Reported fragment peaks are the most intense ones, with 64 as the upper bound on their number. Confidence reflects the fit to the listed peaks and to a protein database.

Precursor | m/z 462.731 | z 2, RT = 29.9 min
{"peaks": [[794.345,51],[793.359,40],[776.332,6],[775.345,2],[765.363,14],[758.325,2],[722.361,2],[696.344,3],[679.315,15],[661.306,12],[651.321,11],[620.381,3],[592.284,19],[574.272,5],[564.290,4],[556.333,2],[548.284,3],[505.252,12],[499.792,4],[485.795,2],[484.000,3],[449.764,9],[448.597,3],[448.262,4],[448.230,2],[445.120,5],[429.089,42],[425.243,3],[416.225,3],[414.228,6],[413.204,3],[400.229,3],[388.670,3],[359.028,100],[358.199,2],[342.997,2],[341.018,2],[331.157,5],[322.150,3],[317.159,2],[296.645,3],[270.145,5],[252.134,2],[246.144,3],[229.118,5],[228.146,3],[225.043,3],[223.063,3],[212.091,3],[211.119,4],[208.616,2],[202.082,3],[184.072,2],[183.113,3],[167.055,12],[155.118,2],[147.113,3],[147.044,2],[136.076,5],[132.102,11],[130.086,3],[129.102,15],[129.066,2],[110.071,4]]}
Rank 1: ARYGGSSNI [99%]
Mods: none | Calculated monoisotopic mass: 923.4461 Da | Matched intensity: 36% | From protein: Nuclear receptor coactivator 3 (NCOA3, Q9Y6Q9) | Position in protein: 431-439 | Measured neutral mass: 923.447 Da
Peak identities: b8 793.359, b6 592.284, b7 679.315, a8 765.363, b5 505.252, b7-H2O 661.306, a7 651.321, y1 132.102, b8-NH3 776.332, Y immonium 136.076, b7-H2O++ 331.157, y2-NH3 229.118, b6-H2O 574.272, a6 564.290, b2-NH3 211.119, y2 246.144, b2 228.146, internal GGS 202.082, b8-NH3++ 388.670, b6++ 296.645, internal GGS-H2O 184.072, b4 448.230, b8-H2O 775.345

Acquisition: Source organism: Homo sapiens. Data were acquired on peptides that had not been treated with a protease. The mass spectrometer used was Orbitrap Fusion Lumos, with HCD as the fragmentation method.